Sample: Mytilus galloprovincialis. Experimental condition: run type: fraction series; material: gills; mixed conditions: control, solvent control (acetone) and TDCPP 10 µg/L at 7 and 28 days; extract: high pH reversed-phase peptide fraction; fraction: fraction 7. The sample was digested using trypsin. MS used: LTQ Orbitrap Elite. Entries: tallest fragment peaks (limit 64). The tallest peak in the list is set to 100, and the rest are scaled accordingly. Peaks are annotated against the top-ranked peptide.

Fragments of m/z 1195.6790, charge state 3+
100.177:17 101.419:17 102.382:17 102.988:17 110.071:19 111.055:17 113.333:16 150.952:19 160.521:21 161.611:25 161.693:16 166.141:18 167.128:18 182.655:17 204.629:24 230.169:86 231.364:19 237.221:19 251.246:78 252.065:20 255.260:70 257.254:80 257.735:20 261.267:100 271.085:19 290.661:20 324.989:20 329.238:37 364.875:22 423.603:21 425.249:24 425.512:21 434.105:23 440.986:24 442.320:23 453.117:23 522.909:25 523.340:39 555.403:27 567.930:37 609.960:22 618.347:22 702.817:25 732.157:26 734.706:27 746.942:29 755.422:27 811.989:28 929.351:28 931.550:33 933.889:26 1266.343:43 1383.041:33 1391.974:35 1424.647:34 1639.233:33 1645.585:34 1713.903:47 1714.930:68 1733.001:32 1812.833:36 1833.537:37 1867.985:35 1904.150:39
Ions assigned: 523.340 -> y2 +FK[+229.1629], 931.550 -> y6, 329.238 -> b1 +[+229.1629]-V, 442.320 -> b2 +L, 555.403 -> b3 +L, 110.071 -> imm H, 230.169 -> intact tag
Sequence: [+229.1629]-VLLTIVLEDC[+57.0215]K[+229.1629]EPNIEITDTGLHFK[+229.1629] [60%]
Neutral mass: 3584.015 Da